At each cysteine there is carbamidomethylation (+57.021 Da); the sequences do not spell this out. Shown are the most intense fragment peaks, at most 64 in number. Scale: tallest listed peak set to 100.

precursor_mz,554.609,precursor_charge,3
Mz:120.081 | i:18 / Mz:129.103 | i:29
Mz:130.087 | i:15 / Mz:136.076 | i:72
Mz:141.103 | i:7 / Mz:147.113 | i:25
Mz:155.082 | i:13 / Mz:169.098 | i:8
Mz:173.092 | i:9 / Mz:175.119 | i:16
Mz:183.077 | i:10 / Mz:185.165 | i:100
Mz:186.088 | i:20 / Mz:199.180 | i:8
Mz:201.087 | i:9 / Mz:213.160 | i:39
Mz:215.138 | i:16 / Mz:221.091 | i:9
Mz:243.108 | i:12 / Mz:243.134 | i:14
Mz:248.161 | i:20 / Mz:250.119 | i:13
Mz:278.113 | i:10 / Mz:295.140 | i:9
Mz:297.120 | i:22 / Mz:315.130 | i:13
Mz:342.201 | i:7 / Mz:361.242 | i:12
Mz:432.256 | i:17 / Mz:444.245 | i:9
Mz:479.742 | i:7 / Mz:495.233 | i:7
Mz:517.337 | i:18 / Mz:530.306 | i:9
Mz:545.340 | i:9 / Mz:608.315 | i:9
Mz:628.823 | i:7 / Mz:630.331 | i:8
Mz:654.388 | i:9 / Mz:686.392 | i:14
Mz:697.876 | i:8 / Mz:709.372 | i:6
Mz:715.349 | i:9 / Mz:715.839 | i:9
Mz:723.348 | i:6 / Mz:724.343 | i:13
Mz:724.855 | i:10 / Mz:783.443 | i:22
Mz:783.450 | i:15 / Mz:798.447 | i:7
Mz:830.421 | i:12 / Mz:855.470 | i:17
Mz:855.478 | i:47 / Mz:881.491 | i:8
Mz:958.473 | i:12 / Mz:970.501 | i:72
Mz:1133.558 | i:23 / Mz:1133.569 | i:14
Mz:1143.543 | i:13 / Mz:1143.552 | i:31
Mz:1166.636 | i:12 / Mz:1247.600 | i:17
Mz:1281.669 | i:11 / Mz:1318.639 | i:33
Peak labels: {"147.113": "y1 +K", "630.331": "y5", "830.421": "y7 +AE", "958.473": "y9 +GA", "479.742": "y9^2+", "1143.552": "y12 +GGA", "628.823": "y13^2+ +L", "221.091": "b2 +YG", "278.113": "b3 +G", "129.103": "y1-18", "130.087": "y1-17", "250.119": "a3", "186.088": "internal GGA", "243.108": "internal GGQ", "120.081": "imm F", "136.076": "imm Y"}
Candidate: YGGQLGGAGAAEHFAQK - 90%
PTMs: none | Elemental formula: C73H108N22O23 | Matched intensity: 27% | Backbone bonds with an ion: 8 of 16 | Protein's organism: Sordaria macrospora | Neutral mass: 1660.805 Da | Residues the ladder does not order: Y1-G2, G6-A8, G9-A10, A11-E12, H13-Q16

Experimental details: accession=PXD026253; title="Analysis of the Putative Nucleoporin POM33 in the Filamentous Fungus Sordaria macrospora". The material is from Sordaria macrospora. Sample conditions: material: mycelium; medium: biomalt maize medium (BMM), liquid; time: 3 days growth; extract: anti-TagRFP-T pulldown, in-gel tryptic digest. The proteins were cleaved with trypsin. Data acquired on Q Exactive HF. Charge deconvolution was applied to those fragments whose charge was readable.